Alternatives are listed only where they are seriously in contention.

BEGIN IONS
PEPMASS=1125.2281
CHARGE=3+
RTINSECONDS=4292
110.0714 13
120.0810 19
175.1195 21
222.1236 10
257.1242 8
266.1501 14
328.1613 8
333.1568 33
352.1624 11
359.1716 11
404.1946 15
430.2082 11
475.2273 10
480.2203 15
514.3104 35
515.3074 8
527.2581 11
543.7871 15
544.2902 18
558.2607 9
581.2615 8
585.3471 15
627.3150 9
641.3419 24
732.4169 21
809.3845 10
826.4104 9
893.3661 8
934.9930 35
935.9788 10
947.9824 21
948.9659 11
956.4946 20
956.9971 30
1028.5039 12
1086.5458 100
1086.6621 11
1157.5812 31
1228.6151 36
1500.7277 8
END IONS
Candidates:
* FGQAATMEGIGAIGGTPPAFN[+0.9840]RAAPGAEFAPNKR - 90%
PTMs: deamidation on N21; Monoisotopic mass: 3372.6673 Da; Intensity explained: 45%; Bond coverage: 9 of 33; Residues the ladder does not order: F1-Q3, T6-T16, P17-A24, P25-E28, P31-K33
Annotated peaks:
175.1195 y1+
514.3104 y4+
585.3471 y5+
732.4169 y6+
543.7871 y10++
956.4946 y18++
333.1568 b3+
404.1946 b4+
475.2273 b5+
947.9824 y18-NH3++
558.2607 b6-H2O+
257.1242 internal GQA
266.1501 internal PPA
328.1613 internal GQAA
430.2082 internal FAPN
120.0810 immonium F
544.2902 y10++ isotope
956.9971 y18++ isotope

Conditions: Origin (species): Homo sapiens. The sample: clinical group: histologically normal; time: adult; material: retina; extract: SDS-PAGE gel protein fractionation; method: gel fractionation, LTQ Orbitrap Elite; fraction: 12. The digestion used trypsin. The fragments were produced by HCD.